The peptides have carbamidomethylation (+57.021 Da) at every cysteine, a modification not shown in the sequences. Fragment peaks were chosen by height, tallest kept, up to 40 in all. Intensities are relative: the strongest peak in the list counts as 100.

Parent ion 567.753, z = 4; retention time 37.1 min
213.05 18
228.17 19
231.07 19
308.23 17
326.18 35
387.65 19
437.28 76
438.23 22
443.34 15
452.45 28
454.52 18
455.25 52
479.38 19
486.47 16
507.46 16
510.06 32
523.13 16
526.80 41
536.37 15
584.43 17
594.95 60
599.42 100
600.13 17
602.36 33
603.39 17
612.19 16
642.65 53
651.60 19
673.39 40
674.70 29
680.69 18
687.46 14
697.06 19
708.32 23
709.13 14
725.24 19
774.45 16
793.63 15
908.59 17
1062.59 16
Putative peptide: ELTEFAKTCVADESHAGCDK, firm, 99%
Matched intensity: 57%
Order not fixed by the main ion series: E1-T3, F5-A6, T8-C9, V10-A11, D12-E13, H15-A16, G17-K20
Assignments:
213.05 18 ?
228.17 19 ?
231.07 19 ?
308.23 17 ?
326.18 35 b3-H2O
387.65 19 y7++
437.28 76 ?
438.23 22 ?
443.34 15 ?
452.45 28 ?
454.52 18 ?
455.25 52 b4-H2O
479.38 19 y4
486.47 16 ?
507.46 16 ?
510.06 32 y9++
523.13 16 ?
526.80 41 y14+++
536.37 15 y10-H2O++
584.43 17 ?
594.95 60 y11++
599.42 100 y16+++
600.13 17 ?
602.36 33 b5-H2O
603.39 17 b5-H2O M+1
612.19 16 ?
642.65 53 y17+++
651.60 19 ?
673.39 40 b6-H2O
674.70 29 y12++ or b12-H2O++
680.69 18 ?
687.46 14 y6
697.06 19 ?
708.32 23 ?
709.13 14 ?
725.24 19 y13++
774.45 16 y7
793.63 15 ?
908.59 17 ?
1062.59 16 b9-H2O

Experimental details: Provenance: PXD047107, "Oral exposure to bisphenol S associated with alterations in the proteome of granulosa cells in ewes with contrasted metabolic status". Species: Ovis aries. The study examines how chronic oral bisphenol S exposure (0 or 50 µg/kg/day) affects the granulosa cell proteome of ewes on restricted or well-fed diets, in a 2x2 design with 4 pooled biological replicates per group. Recorded for this sample: strain: Ile-de-France; material: granulosa cells from preovulatory follicles; fraction: gel band 1. Protein cleavage by trypsin. Spectra from LTQ Orbitrap Velos. MS2 resolution: low (0.5 m/z tolerance).